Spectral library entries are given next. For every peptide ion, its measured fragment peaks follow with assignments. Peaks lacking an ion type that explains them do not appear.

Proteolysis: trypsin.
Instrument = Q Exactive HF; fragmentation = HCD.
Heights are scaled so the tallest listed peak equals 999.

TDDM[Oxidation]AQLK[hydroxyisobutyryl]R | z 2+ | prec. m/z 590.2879
175.1187; 572 = y1
217.0817; 368 = b2
389.2508; 483 = y2
502.3329; 401 = y3
630.3932; 363 = y4
701.4336; 999 = y5
848.4699; 313 = y6
899.4960; 292 = y7-CH4SO
963.4883; 423 = y7
Chance of being right: 90%

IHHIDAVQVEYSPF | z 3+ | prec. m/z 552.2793
157.0970; 34 = SP-CO internal
166.0861; 45 = y1
185.0919; 37 = SP internal
200.1394; 25 = VQ-CO internal
201.1234; 94 = ID-CO internal
228.1340; 41 = VQ internal
229.1183; 113 = ID internal
251.1025; 36 = YS internal
251.1495; 55 = b2
263.1389; 999 = y2
265.1179; 25 = EY-CO internal
275.1025; 41 = EY-H2O internal
293.1124; 38 = EY internal
308.6630; 30 = b5(2+)
339.1656; 23 = QVE-H2O internal
344.1819; 32 = b6(2+)
350.1709; 78 = y3
357.1766; 44 = QVE internal
388.2083; 49 = b3
393.7165; 65 = b7(2+)
437.2135; 34 = HIDA internal
457.7459; 287 = b8(2+)
501.2919; 34 = b4
507.2802; 159 = b9(2+)
571.8032; 80 = b10(2+)
616.3210; 56 = b5
653.3320; 24 = b11(2+)
687.3569; 147 = b6
758.4272; 35 = a7
786.4260; 192 = b7
914.4852; 190 = b8
1013.5515; 65 = b9
1142.5946; 115 = b10
Chance of being right: 99%

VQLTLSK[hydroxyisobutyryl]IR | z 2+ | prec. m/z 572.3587
173.1286; 15 = LS-CO internal
175.1189; 68 = y1
183.1127; 13 = LS-H2O internal
187.1440; 38 = LT-CO internal
197.1285; 15 = LT-H2O internal
200.1392; 38 = a2
201.1230; 12 = LS internal
211.1076; 211 = b2-NH3
214.1551; 33 = QL-CO internal
215.1386; 26 = LT internal
228.1342; 706 = b2
242.1497; 26 = QL internal
288.2027; 50 = y2
324.1916; 11 = b3-NH3
325.1868; 12 = QLT-H2O internal
341.2180; 87 = b3
343.1971; 15 = QLT internal
393.2488; 25 = y6-H2O(2+)
424.2563; 26 = b4-H2O
425.2393; 10 = b4-NH3
442.2674; 32 = b4
449.7887; 15 = y7-H2O(2+)
485.3060; 10 = b8(2+)
502.3351; 53 = y3
513.8198; 69 = y8-H2O(2+)
589.3668; 262 = y4
702.4503; 228 = y5
785.4805; 14 = y6-H2O
803.4985; 507 = y6
898.5753; 43 = y7-H2O
916.5824; 999 = y7
1027.6118; 90 = y8-NH3
1044.6447; 18 = y8
Chance of being right: 90%